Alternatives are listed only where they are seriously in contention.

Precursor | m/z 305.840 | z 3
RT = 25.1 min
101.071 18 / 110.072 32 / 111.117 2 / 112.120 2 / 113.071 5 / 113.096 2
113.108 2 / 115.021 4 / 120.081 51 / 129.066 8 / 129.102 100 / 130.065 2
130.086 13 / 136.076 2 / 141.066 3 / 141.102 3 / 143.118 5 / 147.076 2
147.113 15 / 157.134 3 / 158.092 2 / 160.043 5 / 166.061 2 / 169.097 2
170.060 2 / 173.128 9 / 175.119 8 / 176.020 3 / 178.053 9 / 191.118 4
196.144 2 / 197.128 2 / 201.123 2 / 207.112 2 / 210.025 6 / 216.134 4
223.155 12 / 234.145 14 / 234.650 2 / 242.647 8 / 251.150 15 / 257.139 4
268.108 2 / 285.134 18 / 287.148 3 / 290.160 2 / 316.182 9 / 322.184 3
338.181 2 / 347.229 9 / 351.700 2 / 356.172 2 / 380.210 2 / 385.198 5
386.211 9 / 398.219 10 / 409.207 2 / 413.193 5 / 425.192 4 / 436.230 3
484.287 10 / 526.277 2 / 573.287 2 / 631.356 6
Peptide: [Carbamidomethyl]-VGAFHISK (90%)
Elemental formula: C42H66N12O11
Observed mass: 914.498 Da
Assignments: 101.071 = internal GA-CO; 110.072 = imm. H; 120.081 = imm. F; 129.066 = internal GA; 129.102 = a1; 130.086 = y1-NH3; 147.113 = y1; 173.128 = internal IS-CO; 201.123 = internal IS; 216.134 = y2-H2O; 223.155 = internal HI-CO; 234.145 = y2; 242.647 = y4++; 251.150 = internal HI; 257.139 = internal FH-CO; 285.134 = internal FH; 316.182 = y5++; 338.181 = internal HIS; 347.229 = y3; 351.700 = y6++; 356.172 = internal AFH; 380.210 = y7++; 398.219 = internal FHI; 413.193 = internal GAFH; 484.287 = y4; 631.356 = y5

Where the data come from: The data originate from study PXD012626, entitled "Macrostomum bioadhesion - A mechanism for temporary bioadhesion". Sample: Macrostomum lignano. The sample: strain: DV1; material: adhesive footprints. Protein cleavage by trypsin. Acquisition: HCD on Q Exactive.